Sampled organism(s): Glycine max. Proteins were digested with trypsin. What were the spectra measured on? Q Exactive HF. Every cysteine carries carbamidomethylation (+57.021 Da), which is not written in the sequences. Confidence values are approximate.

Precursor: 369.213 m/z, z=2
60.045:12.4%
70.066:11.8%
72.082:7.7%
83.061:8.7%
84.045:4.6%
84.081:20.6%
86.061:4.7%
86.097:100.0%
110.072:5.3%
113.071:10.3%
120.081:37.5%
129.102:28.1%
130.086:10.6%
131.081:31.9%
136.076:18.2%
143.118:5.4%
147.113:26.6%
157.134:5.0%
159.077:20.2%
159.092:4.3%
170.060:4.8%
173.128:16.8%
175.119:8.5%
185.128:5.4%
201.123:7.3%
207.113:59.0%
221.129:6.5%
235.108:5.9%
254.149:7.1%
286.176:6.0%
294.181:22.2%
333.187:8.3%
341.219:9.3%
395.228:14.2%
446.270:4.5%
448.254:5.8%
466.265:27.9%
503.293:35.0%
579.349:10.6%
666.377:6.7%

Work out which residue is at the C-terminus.
That is lysine (K).

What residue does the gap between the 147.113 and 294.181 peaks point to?
Here the gap is 147.068, a match for phenylalanine (F) with its residue mass of 147.068.

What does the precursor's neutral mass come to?
A neutral mass of 736.411 Da follows from (m/z − 1.00728) × 2.

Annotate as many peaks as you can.
147.113 y1
294.181 y2
395.228 y3
466.265 y4
579.349 y5
666.377 y6
159.077 b2
129.102 y1-H2O
130.086 y1-NH3
448.254 y4-H2O
254.149 b3-H2O
131.081 a2
157.134 int(LA-CO)
173.128 int(SL-CO)
185.128 int(LA)
201.123 int(SL)
286.176 int(LAT)
60.045 imm. S
84.081 imm. K-NH3
86.097 imm. L/I
120.081 imm. F

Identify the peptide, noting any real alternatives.
1. ASLATFK: 99%

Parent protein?
Large ribosomal subunit protein uL5c (LOC100818896, I1N3U5), residues 132 to 138 (shared; other genes: 1).

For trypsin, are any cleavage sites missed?
Missed cleavages: none.

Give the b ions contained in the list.
b2.

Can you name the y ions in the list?
y1, y2, y3, y4, y5 and y6.